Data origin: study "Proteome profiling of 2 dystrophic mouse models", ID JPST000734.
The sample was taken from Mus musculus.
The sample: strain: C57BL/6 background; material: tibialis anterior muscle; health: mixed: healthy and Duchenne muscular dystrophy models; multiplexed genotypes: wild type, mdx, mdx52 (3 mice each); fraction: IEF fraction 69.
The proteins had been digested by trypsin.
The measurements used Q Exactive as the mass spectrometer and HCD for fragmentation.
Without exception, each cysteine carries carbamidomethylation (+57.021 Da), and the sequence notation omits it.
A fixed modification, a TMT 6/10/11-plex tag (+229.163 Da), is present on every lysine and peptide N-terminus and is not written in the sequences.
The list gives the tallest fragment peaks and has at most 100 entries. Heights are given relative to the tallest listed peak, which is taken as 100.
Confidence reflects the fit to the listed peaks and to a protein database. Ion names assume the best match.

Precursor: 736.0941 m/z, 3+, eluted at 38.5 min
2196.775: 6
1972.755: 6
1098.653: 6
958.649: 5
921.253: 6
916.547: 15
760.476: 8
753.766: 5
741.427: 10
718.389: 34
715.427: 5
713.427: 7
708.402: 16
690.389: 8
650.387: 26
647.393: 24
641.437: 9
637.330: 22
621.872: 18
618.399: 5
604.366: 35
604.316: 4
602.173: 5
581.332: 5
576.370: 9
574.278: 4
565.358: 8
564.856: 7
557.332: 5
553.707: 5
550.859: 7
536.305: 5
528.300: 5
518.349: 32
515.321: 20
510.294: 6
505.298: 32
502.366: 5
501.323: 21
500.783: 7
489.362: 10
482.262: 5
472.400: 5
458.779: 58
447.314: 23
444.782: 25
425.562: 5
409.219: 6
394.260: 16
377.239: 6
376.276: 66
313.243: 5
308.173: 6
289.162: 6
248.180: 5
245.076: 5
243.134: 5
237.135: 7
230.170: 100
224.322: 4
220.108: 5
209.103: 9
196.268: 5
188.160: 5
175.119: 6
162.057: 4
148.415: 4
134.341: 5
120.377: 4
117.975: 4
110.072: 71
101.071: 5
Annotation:
230.170: whole tag
376.276: y1
394.260: b3++
447.314: y2
458.779: b4++
501.323: y3-NH3
515.321: b5++
518.349: y3
564.856: b6++
565.358: b6++ isotope
621.872: b7++
641.437: b2-NH3
647.393: y4
650.387: b8++
760.476: y5
916.547: b4
Call: KAEEIVNGM(+15.99)IEAAK, 99%
Mods: oxidation on M9; Calculated mass: 2205.2647 Da; Source protein: Alanine--tRNA ligase, cytoplasmic (Aars1, Q8BGQ7); Taxon: Mus musculus; Order not fixed by the main ion series: K1-E3